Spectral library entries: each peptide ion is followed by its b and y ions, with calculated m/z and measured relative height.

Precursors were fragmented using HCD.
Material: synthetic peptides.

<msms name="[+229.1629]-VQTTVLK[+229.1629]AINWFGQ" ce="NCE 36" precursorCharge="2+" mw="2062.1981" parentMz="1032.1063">
<Mz>147.076 204.098 329.239 351.166 457.297 537.246 558.345 614.905 650.424 659.393 706.966 758.461 763.987 857.027 871.545 930.561 959.072 1192.668 1228.803 1299.840 1305.752 1404.820 1412.924 1505.868 1526.967 1606.915 1734.974</Mz>
<RelativeIntensity>5 4 41 5 22 2 13 45 56 21 38 22 100 37 18 15 11 6 9 7 7 2 3 2 4 2 1</RelativeIntensity>
<label>"y1" "y2" "b1" "y3" "b2" "y4" "b3" "b7 2+" "b8 2+" "b4" "b9 2+" "b5" "b10 2+" "b11 2+" "b6" "b12 2+" "b13 2+" "y8" "b7" "b8" "y9" "y10" "b9" "y11" "b10" "y12" "y13"</label>
</msms>

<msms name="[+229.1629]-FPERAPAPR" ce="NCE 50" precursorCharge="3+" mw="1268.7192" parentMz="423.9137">
<Mz>175.119 220.634 256.153 272.172 334.204 343.209 377.239 380.221 415.740 440.262 447.251 474.291 511.299 603.334</Mz>
<RelativeIntensity>59 2 9 30 2 15 100 21 1 35 2 5 14 14</RelativeIntensity>
<label>"y1" "y4 2+" "y5 2+" "y2" "y6 2+" "y3" "b1" "b4 2+" "b5 2+" "y4" "y8 2+" "b2" "y5" "b3"</label>
</msms>

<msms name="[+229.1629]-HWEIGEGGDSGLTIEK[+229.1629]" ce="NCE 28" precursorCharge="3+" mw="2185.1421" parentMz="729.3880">
<Mz>309.705 341.679 360.229 367.229 376.276 398.221 426.732 491.253 505.318 519.764 548.275 553.308 605.788 618.402 649.304 677.815 682.351 719.450 734.357 784.881 795.435 832.534 841.423 852.457 889.556 976.588 981.499 1038.521 1210.569 1354.623</Mz>
<RelativeIntensity>4 4 4 8 38 6 6 10 92 6 8 6 30 62 20 68 20 100 26 20 28 10 4 10 12 4 14 6 8 8</RelativeIntensity>
<label>"y3 2+" "b3 2+" "y4 2+" "b1" "y1" "b4 2+" "b5 2+" "b6 2+" "y2" "b7 2+" "b8 2+" "b2" "b9 2+" "y3" "b10 2+" "b11 2+" "b3" "y4" "b12 2+" "b13 2+" "b4" "y5" "b14 2+" "b5" "y6" "y7" "b6" "b7" "b9" "b11"</label>
</msms>